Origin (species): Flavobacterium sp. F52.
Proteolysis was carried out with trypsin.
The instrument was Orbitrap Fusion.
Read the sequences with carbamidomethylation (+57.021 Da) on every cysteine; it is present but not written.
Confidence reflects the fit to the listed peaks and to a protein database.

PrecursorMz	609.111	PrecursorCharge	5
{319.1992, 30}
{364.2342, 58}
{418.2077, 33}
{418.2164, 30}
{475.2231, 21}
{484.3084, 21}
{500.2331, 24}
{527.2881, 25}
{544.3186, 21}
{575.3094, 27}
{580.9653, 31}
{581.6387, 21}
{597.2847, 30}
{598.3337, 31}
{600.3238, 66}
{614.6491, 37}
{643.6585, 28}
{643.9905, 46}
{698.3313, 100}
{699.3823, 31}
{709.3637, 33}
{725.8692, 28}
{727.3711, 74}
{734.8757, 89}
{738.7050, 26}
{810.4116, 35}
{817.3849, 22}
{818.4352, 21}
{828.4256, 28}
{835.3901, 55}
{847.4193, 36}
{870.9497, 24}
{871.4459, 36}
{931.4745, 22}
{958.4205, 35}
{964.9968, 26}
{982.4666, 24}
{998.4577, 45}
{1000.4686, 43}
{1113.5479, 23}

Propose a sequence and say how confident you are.
LIHFSETN(+0.98)GLSTSGKPFIIYHTYDTAK, 95%

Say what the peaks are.
mz,ion
319.1992,y3
364.2342,b3
418.2077,y7++
580.9653,y15+++
597.2847,y5
598.3337,b5
614.6491,y16+++
643.6585,y17+++
643.9905,y17+++ isotope
698.3313,y6
699.3823,a6
709.3637,b6-H2O
725.8692,y12-H2O++
727.3711,b6
734.8757,y12++
738.7050,y20+++
810.4116,b7-H2O
817.3849,y7-H2O
818.4352,y14-H2O++
828.4256,b7
835.3901,y7
870.9497,y15++
871.4459,y15++ isotope
964.9968,y17++
982.4666,b9-H2O
998.4577,y8
1000.4686,b9
1113.5479,b10

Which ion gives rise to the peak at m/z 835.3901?
m/z 835.3901 is due to y7, that is, the last 7 residues (HTYDTAK), charge 1+.

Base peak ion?
The annotation at m/z 698.3313 is y6, which stands for the last 6 residues (TYDTAK), charge 1+.

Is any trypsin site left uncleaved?
There are none.